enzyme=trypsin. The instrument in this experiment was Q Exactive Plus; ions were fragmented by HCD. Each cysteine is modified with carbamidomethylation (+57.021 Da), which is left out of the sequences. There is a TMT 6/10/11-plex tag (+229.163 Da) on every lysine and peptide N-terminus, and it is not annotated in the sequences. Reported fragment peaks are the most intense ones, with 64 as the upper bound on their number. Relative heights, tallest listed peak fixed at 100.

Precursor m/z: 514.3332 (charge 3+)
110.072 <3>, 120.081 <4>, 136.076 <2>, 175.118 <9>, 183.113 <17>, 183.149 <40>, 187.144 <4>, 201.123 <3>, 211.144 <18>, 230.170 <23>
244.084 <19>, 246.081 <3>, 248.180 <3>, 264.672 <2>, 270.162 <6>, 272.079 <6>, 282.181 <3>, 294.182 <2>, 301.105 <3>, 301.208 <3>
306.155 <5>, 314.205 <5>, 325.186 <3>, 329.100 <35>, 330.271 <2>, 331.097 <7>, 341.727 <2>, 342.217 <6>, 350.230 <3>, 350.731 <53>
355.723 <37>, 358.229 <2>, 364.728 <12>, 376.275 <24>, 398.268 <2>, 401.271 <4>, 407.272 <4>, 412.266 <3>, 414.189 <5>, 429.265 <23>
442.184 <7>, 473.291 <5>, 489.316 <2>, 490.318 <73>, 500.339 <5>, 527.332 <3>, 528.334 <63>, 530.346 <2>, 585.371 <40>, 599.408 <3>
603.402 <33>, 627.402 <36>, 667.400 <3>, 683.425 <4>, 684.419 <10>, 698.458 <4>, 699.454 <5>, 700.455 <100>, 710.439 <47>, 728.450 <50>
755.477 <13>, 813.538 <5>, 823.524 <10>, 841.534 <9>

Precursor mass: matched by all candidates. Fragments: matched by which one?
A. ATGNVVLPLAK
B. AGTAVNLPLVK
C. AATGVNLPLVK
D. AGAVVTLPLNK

D fits best. b and y ions with a match: 2 for A, 3 for B, 4 for C and 14 for D.

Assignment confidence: 99%
Fragment annotation:
376.275  y(1)
490.318  y(2)
603.402  y(3)
700.455  y(4)
350.731  y(4)^2
813.538  y(5)
407.272  y(5)^2
301.208  b(1)
358.229  b(2)
429.265  b(3)
528.334  b(4)
627.402  b(5)
728.450  b(6)
841.534  b(7)
473.291  y(2)-17
683.425  y(4)-17
342.217  y(4)-17^2
710.439  b(6)-18
823.524  b(7)-18
401.271  a(3)
500.339  a(4)
599.408  a(5)
183.113  int. VT-18
183.149  int. LP-28
201.123  int. VT
211.144  int. LP
314.205  int. VTL
325.186  int. PLN
230.170  whole tag